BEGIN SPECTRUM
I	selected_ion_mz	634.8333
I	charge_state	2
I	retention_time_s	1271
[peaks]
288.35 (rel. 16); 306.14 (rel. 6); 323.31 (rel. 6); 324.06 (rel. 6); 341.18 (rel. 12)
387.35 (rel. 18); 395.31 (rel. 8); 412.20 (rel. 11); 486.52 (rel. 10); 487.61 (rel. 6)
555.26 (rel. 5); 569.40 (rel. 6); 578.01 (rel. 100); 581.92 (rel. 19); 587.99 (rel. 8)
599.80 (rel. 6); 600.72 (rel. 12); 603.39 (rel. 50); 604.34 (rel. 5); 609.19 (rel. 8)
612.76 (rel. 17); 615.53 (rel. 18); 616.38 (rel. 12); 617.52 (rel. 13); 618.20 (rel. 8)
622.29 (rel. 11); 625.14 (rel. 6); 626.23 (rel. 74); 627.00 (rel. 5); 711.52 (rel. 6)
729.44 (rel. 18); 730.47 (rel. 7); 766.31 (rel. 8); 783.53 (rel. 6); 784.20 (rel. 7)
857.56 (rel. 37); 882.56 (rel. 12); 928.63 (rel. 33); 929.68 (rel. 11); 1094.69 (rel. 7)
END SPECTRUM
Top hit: NPEAQNEVVLR (prob. 99%)
Calculated mass: 1267.6521 Da
Precursor mass error: -0.0 ppm
Matched intensity: 66%
Protein: Peptidase S8/S53 domain-containing protein (B2M23_13750, A0AAC9QW08)
Location: 572-582
Protein's organism: Eubacterium limosum
Measured neutral mass: 1267.652 Da
Peak identities: y2 (288.35) | b3-H2O (323.31) | b3 (341.18) | y3 (387.35) | b4-NH3 (395.31) | b4 (412.20) | y4 (486.52) | y10++ (578.01) | y5 (615.53) | precursor-H2O++ (626.23) | y6-H2O (711.52) | y6 (729.44) | y6 isotope (730.47) | b7-NH3 (766.31) | b7 (783.53) | y7 (857.56) | b8 (882.56) | y8 (928.63) | y8 isotope (929.68) | b10 (1094.69)

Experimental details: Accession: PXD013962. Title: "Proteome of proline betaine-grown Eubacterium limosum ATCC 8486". The sample was prepared from Eubacterium limosum. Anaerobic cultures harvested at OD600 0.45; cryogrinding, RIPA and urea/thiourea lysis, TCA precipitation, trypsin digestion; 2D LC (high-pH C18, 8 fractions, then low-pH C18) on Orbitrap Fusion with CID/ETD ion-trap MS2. The protease used was trypsin. Run on Orbitrap Fusion. Fragment tolerance: 0.5 m/z.